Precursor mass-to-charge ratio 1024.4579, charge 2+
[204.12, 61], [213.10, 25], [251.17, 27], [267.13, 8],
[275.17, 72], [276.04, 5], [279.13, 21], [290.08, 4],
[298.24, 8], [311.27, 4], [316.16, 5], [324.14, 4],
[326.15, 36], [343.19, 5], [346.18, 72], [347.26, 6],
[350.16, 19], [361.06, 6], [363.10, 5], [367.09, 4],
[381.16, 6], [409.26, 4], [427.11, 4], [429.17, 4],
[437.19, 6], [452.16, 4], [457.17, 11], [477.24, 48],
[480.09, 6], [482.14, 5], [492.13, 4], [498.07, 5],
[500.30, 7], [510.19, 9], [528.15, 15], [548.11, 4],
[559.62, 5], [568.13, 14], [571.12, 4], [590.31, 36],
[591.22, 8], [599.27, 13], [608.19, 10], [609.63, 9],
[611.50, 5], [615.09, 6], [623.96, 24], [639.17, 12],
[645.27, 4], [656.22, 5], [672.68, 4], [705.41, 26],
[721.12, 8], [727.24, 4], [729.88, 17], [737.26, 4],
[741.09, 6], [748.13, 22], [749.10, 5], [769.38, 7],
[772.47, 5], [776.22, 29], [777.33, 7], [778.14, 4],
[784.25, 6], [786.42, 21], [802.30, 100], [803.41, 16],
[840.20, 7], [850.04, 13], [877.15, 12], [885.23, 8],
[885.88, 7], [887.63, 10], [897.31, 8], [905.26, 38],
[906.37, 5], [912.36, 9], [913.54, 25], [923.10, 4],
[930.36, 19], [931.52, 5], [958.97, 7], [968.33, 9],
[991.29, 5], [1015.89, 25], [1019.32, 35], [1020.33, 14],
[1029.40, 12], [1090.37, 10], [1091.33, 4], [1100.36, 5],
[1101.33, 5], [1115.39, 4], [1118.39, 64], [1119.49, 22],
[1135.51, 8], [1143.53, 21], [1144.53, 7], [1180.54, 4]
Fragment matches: 204.12 = y2, 275.17 = y3, 346.18 = y4, 477.24 = y5, 590.31 = y6, 705.41 = y7, 802.30 = y8, 930.36 = y9, 1029.40 = y10, 1143.53 = y11, 850.04 = y15 2+, 958.97 = y17 2+, 279.13 = b2, 350.16 = b3, 510.19 = b4, 639.17 = b5, 776.22 = b6, 905.26 = b7, 1019.32 = b8, 1118.39 = b9, 623.96 = b10 2+, 729.88 = b12 2+, 786.42 = b13 2+, 492.13 = b4-H2O, 1100.36 = b9-H2O, 1101.33 = b9-NH3, 251.17 = a2, 482.14 = a4, 991.29 = a8, 591.22 = y6 isotope, 777.33 = b6 isotope, 803.41 = y8 isotope, 906.37 = b7 isotope, 931.52 = y9 isotope, 1020.33 = b8 isotope, 1119.49 = b9 isotope, 1144.53 = y11 isotope
Hits:
1. MFAC[Carbamidomethyl]EHENVQPDLMAAGK	99%
Modified residues: carbamidomethylation on C4 | Molecular formula: C86H134N24O28S3 | Share of listed intensity explained: 64% | Cleavages seen: 16 of 17 | Protein: L-Lysine--8-amino-7-oxononanoate transaminase (bioK, P53555) | Position in protein: 263-280 | Organism: Bacillus subtilis | Measured neutral mass: 2046.901 Da

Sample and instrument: Source species: Bacillus subtilis subsp. subtilis NCIB 3610 = ATCC 6051 = DSM 10. Sample details: strain: NCIB 3610; material: pellicle biofilm cells; time: 32 h. Proteolytic enzyme: trypsin. Precursors were fragmented using HCD. Fragment masses are of low resolution, good to about 0.5 m/z.